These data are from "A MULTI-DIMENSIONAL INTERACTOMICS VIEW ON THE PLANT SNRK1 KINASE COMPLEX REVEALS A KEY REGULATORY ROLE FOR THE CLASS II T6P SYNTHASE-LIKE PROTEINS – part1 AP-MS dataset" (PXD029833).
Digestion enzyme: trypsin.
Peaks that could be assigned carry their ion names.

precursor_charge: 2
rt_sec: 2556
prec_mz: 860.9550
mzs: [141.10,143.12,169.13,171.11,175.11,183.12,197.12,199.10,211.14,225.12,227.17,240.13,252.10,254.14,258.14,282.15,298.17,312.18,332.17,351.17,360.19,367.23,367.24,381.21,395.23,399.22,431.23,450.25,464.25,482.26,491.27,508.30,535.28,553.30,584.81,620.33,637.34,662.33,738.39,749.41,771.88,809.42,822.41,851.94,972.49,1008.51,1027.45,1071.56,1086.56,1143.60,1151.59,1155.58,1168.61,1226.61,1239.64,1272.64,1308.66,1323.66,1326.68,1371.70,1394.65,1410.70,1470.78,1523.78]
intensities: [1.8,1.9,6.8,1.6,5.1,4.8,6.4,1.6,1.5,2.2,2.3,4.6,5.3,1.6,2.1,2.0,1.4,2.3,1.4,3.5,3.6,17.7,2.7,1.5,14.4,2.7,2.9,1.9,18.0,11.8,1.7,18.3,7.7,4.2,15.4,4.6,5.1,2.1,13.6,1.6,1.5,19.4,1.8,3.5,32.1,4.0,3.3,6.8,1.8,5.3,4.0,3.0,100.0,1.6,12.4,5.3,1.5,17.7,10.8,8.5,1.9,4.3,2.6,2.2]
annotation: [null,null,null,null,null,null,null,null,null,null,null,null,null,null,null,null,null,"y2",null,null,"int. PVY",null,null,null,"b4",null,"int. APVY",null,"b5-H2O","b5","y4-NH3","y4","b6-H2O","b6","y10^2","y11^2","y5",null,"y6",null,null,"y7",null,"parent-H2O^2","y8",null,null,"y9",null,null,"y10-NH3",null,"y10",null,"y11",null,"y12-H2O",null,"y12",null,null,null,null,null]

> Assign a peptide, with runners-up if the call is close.
(pyro)-QLGLSAPVYATEPVHR
Confidence: firm